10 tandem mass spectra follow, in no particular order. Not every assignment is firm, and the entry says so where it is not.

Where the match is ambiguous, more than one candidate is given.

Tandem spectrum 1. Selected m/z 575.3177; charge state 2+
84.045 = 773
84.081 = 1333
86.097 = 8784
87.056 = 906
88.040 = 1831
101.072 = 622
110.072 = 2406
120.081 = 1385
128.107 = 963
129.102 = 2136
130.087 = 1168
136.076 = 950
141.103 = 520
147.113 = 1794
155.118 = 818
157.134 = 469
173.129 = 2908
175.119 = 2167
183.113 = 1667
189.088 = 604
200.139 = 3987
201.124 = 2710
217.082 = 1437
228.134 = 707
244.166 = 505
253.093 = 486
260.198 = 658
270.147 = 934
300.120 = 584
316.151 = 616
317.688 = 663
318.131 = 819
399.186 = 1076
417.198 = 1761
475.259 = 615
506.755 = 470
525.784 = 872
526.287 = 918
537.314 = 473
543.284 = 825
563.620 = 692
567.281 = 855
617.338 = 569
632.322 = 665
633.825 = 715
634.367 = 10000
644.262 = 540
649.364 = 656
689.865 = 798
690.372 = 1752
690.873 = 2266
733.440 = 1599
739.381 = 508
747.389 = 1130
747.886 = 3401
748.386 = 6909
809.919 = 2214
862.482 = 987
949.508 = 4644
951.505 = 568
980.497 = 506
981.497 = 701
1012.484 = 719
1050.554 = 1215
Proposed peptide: VTSEVLTC(+57.02)IK
Conf.: high
Mass error: +8.5 ppm
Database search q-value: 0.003
Assignments:
84.045  immonium E-H2O
84.081  immonium K-NH3
86.097  immonium L/I
129.102  y1-H2O
130.087  y1-NH3
147.113  y1
173.129  a2
183.113  b2-H2O
189.088  int(TS)
201.124  b2
217.082  int(SE)
260.198  y2
270.147  b3-H2O
300.120  int(TSE-H2O)
316.151  int(SEV)
317.688  y5++
318.131  int(TSE)
399.186  b4-H2O
417.198  b4
475.259  y8++
525.784  y9++
526.287  y9++ isotope
617.338  y5-NH3
634.367  y5
733.440  y6
862.482  y7
949.508  y8
1050.554  y9

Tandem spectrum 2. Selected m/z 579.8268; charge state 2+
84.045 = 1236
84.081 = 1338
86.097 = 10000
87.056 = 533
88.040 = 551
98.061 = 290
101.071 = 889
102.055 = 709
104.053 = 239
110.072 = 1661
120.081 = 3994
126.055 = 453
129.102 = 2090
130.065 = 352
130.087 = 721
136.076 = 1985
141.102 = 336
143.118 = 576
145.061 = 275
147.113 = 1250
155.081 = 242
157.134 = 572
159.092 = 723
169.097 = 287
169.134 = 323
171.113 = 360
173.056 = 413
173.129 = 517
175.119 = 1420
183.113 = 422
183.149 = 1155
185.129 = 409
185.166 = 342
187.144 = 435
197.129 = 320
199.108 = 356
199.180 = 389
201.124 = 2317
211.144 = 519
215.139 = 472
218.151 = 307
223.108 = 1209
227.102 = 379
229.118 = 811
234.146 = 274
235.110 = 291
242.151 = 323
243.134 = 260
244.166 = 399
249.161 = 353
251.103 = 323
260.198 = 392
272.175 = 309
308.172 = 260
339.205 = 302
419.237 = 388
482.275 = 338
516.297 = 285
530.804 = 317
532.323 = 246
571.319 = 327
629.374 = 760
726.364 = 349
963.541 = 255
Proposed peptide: no peptide assigned

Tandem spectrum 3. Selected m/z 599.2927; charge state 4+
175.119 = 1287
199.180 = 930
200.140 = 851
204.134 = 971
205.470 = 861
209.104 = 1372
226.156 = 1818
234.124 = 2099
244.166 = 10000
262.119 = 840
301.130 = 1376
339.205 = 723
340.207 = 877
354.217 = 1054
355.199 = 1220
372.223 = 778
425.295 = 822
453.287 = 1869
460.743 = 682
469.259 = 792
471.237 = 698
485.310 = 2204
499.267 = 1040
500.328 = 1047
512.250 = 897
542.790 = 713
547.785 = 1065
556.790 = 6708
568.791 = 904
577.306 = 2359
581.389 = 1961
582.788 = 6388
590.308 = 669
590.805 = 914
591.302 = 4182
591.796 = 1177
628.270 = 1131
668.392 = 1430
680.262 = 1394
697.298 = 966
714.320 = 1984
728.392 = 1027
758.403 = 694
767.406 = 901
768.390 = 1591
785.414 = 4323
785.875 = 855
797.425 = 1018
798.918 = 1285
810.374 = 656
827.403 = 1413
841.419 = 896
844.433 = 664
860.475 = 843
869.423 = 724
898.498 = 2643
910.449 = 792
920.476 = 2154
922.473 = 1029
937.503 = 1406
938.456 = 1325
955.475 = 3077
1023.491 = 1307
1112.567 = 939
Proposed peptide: not identified

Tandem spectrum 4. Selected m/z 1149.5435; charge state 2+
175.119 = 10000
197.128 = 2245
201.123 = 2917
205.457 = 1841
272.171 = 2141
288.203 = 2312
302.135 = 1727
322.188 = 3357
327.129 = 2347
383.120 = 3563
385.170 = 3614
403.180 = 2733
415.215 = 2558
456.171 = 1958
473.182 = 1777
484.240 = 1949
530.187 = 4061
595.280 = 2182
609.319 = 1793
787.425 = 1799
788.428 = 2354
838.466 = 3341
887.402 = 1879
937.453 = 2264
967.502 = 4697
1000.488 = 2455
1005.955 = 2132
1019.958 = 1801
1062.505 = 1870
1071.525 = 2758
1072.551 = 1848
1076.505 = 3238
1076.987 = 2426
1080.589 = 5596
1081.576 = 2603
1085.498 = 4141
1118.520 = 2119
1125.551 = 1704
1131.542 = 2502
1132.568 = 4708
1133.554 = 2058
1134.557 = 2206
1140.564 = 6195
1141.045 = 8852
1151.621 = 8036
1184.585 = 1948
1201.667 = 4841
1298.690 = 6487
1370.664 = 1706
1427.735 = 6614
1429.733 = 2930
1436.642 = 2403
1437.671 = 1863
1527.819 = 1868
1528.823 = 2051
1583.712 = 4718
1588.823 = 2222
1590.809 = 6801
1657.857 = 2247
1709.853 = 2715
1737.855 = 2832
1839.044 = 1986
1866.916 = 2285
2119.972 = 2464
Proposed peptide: none found

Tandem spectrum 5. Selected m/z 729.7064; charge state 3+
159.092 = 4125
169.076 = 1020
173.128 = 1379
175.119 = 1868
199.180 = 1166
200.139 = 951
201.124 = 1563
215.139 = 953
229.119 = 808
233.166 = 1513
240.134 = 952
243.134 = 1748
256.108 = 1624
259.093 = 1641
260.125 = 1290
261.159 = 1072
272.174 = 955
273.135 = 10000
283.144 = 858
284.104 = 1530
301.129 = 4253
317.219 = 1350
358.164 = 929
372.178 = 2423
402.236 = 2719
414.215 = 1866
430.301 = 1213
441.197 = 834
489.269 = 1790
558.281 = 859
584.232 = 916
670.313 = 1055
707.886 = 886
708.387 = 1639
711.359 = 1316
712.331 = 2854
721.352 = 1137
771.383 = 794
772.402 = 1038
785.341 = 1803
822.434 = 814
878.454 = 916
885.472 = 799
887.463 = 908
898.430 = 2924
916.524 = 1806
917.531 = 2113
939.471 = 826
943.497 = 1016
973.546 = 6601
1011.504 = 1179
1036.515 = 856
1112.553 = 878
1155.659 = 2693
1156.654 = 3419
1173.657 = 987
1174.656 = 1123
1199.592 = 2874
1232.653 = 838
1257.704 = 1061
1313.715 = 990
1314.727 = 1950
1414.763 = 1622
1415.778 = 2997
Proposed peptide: SRDALTETALEIPAC(+57.02)REVR
Conf.: moderate
Assignments:
175.119  y1
707.886  y12++
772.402  y13++
887.463  y7
1313.715  y11
1414.763  y12

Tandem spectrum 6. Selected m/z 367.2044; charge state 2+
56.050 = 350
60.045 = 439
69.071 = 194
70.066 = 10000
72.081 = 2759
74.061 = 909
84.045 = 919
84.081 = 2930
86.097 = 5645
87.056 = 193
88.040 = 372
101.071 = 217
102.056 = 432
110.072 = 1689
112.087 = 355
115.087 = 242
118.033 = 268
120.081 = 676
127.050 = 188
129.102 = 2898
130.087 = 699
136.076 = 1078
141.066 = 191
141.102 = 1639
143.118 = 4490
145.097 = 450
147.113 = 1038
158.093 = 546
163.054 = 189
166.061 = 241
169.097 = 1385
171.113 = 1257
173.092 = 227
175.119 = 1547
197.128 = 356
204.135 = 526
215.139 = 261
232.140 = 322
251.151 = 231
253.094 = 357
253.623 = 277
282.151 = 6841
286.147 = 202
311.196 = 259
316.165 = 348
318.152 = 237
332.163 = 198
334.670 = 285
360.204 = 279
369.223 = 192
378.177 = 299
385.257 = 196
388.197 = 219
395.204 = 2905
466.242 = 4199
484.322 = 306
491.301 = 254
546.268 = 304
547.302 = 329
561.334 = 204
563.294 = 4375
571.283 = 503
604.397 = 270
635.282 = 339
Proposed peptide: AVPAYGR
Conf.: moderate
Assignments:
70.066  immonium P
72.081  immonium V
112.087  immonium R-NH3
136.076  immonium Y
141.102  int(PA-CO)
143.118  a2
158.093  y1-NH3
169.097  int(PA)
171.113  b2
175.119  y1
197.128  int(VP)
232.140  y2
282.151  y5++
332.163  int(PAY)
378.177  y3-NH3
395.204  y3
466.242  y4
546.268  y5-NH3
563.294  y5

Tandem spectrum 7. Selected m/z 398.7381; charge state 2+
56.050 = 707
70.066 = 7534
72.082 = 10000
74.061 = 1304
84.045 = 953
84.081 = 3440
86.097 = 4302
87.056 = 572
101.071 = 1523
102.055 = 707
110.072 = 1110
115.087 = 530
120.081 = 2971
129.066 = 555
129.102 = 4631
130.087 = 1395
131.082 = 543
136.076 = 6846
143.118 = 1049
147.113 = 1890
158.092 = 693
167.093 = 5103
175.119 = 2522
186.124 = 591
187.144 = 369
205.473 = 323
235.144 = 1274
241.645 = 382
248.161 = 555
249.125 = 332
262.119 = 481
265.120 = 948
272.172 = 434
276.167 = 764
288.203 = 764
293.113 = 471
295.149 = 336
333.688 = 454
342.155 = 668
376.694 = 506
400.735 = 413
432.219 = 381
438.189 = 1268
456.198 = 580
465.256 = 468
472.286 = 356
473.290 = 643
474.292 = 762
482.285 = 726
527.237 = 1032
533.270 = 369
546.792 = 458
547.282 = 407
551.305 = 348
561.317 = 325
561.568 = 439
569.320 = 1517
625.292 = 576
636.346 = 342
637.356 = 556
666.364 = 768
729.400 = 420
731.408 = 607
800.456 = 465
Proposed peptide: no confident match

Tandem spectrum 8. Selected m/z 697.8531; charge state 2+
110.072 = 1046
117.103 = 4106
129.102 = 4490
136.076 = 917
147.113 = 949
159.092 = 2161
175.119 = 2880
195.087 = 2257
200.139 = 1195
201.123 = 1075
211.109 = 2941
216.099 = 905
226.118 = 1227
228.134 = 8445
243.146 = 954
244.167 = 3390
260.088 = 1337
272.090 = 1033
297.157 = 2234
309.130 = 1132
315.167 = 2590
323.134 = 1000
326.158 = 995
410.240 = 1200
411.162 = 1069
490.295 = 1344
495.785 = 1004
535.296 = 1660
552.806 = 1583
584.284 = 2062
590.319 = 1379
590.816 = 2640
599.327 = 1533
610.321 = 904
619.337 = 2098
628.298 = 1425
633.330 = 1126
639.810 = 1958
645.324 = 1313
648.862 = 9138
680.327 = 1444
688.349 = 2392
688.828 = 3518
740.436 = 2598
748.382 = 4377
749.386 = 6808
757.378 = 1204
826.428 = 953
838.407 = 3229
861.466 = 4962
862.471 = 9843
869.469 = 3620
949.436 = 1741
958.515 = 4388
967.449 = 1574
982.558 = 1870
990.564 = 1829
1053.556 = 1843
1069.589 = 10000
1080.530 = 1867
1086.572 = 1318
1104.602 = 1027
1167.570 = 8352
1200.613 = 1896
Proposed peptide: GHNQPC(+57.02)LLVGSGR
Conf.: moderate
Assignments:
110.072  immonium H
175.119  y1
195.087  b2
309.130  b3
861.466  y8
958.515  y9
1086.572  y10
1200.613  y11

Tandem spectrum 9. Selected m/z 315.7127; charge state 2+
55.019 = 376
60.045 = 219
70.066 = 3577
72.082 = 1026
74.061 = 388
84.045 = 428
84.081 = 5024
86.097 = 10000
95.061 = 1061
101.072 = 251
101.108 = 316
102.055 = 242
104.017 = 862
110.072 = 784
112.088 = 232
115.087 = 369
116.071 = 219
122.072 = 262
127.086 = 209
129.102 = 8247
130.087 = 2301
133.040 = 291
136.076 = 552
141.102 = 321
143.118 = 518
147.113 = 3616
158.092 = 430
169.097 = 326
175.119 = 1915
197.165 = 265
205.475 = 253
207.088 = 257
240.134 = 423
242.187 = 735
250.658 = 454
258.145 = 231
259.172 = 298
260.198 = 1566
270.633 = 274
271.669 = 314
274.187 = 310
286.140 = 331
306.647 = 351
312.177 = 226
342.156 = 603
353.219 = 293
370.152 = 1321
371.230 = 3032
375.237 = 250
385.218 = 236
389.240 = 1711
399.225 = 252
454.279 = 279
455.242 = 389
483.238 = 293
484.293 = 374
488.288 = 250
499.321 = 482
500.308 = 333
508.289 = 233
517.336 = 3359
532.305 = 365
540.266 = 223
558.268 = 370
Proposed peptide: no confident match

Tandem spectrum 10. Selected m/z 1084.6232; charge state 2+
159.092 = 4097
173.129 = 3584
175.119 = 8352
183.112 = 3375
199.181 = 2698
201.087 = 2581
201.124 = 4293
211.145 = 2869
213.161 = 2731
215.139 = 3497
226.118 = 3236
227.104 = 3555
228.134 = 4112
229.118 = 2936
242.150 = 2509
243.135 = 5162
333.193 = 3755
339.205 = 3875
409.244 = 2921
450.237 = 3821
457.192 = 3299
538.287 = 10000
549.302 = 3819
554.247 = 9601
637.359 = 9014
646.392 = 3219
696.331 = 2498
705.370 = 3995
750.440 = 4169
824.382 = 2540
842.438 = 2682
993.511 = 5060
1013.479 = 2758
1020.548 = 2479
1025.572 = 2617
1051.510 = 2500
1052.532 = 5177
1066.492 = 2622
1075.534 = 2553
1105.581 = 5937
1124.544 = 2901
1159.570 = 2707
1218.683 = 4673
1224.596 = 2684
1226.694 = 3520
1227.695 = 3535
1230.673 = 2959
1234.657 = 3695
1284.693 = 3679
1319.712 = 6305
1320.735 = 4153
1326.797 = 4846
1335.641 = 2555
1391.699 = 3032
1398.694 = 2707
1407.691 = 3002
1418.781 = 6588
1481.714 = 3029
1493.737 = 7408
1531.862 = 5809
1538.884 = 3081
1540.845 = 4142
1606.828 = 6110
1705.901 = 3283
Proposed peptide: (-17.03)-QLALEVIVTLSETATPMLKK
Conf.: moderate
Assignments:
409.244  b4
538.287  b5
637.359  b6
750.440  b7
1105.581  y10
1218.683  y11
1319.712  y12
1418.781  y13
1531.862  y14

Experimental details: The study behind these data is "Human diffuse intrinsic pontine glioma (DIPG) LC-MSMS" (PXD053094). In terms of species, the sample is from Homo sapiens. Whole-cell lysates of DIPG cells immunoprecipitated with anti-Flag affinity gel, eluates run on SDS-PAGE, Coomassie-stained bands excised, in-gel digested and analysed by LC-MS/MS on a Q Exactive HF; database search against human UniProt at 1% FDR. Sample details: material: anti-Flag immunoprecipitate from whole-cell lysate; extract: Flag affinity pull-down, SDS-PAGE gel bands. The digesting enzyme was trypsin. MS/MS on Q Exactive HF, fragmentation by HCD.